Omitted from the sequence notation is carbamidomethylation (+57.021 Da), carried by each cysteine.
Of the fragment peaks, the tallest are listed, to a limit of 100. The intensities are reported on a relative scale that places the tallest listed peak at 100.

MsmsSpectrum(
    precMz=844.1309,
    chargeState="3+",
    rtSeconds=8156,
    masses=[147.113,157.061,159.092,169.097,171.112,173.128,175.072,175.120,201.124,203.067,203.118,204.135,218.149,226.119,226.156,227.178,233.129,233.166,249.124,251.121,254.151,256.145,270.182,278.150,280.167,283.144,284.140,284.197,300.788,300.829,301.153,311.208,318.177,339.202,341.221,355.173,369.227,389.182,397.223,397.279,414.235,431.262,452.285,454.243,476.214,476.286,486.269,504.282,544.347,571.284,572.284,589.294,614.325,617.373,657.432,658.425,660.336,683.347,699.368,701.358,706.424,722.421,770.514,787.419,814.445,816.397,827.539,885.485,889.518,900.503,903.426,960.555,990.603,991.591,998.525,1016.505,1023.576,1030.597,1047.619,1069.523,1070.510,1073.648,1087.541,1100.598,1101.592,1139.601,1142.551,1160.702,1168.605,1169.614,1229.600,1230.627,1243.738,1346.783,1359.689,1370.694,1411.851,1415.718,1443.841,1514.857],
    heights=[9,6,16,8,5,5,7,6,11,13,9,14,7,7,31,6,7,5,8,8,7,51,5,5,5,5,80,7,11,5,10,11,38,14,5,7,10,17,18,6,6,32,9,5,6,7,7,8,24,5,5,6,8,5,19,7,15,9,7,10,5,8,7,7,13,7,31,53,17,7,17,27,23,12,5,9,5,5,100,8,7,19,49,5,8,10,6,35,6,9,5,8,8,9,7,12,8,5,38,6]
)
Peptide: SDPKPYQSLAPWIGYGLLLLNGK
Reliability: 99%
PTMs: none
Mass error: +3.1 ppm
Intensity explained: 64%
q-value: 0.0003
Precursor neutral mass: 2529.371 Da
Order not shown by the fragments: S1-D2, P3-Q7
Fragment ions: 1047.619 (y10) | 284.140 (int PW) | 256.145 (int PW-CO) | 1087.541 (b10) | 1443.841 (y13) | 318.177 (y3) | 1160.702 (y11) | 431.262 (y4) | 226.156 (int PK) | 827.539 (y8) | 544.347 (y5) | 990.603 (y9) | 657.432 (y6) | 397.223 (int PWI) | 903.426 (b8) | 389.182 (int PYQ) | 159.092 (imm(W)) | 660.336 (int PYQSLA) | 204.135 (y2) | 203.067 (b2) | 1370.694 (b12) | 201.124 (int SL) | 301.153 (y3-NH3) | 701.358 (int PKPYQS) | 1346.783 (y12) | 147.113 (y1) | 1016.505 (b9) | 722.421 (y13++) | 1069.523 (b10-H2O) | 169.097 (int AP) | 770.514 (y7) | 284.197 (int GLL) | 486.269 (int PKPY) | 1070.510 (b10-NH3) | 816.397 (b7) | 175.072 (a2) | 476.214 (int PYQS) | 227.178 (int LL) | 414.235 (y4-NH3) | 397.279 (int GLLL) | 1514.857 (y14) | 171.112 (int IG) | 1030.597 (y10-NH3) | 173.128 (int SL-CO) | 454.243 (int PWIG) | 341.221 (int LLN)

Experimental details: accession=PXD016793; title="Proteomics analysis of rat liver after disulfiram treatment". The sample was prepared from Rattus norvegicus. Sample details: strain: Sprague-Dawley; material: liver; treatment: none (standard diet alone); dose: 0 mg/kg body weight; medium: standard diet; time: 12 weeks. enzyme=trypsin. Fragmentation by HCD; spectra measured on Q Exactive.